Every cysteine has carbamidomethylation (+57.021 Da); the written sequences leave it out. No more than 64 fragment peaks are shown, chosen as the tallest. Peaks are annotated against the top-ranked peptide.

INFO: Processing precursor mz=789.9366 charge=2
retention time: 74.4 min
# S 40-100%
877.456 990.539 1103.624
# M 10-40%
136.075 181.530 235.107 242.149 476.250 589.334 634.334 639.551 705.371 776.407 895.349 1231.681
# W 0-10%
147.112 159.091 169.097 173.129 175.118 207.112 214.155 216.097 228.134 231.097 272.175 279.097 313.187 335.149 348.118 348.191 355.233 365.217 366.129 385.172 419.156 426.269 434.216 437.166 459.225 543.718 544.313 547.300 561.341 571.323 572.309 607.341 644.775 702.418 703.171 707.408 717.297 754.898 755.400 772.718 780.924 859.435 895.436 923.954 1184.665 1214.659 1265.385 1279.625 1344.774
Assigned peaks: 175.118 y1 +R; 335.149 y2 +C; 434.216 y3 +V; 547.300 y4 +L; 634.334 y5 +S; 705.371 y6 +A; 776.407 y7 +A; 877.456 y8 +T; 990.539 y9 +I; 1103.624 y10 +L; 1231.681 y11 +Q; 1344.774 y12 +I; 235.107 b2 +YA; 348.191 b3 +I; 476.250 b4 +Q; 589.334 b5 +L; 702.418 b6 +I; 1214.659 y11-NH3; 607.341 y11-H2O²⁺; 459.225 b4-NH3; 571.323 b5-H2O; 572.309 b5-NH3; 207.112 a2; 561.341 a5; 780.924 precursor-H2O²⁺; 214.155 internal IQ-CO; 242.149 internal IQ; 313.187 internal AIQ; 355.233 internal IQL; 426.269 internal AIQL; 136.075 imm. Y
Best hit: YAIQLITAASLVCR (prob. 0.99)
Modified residues: only the fixed ones | Chemical formula: C70H119N19O20S | Precursor mass error: -0.8 ppm | Share of listed intensity explained: 75% | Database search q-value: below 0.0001 | Protein match: RuvB-like 2 (RUVBL2, Q9Y230) | Species: Homo sapiens | Measured neutral mass: 1577.859 Da | Order not fixed by the main ion series: Y1-A2

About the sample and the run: The sample analysed here came from Homo sapiens. Sample conditions: strain: JVM2; material: nuclear protein extract; genotype: BioID2-SOX11 fusion; treatment: doxycycline 0.1 ug/mL and biotin 50 uM; time: 24 h; extract: streptavidin pull-down of biotinylated proteins. Digestion: trypsin. The measurements used Orbitrap Fusion Lumos as the mass spectrometer and HCD for fragmentation.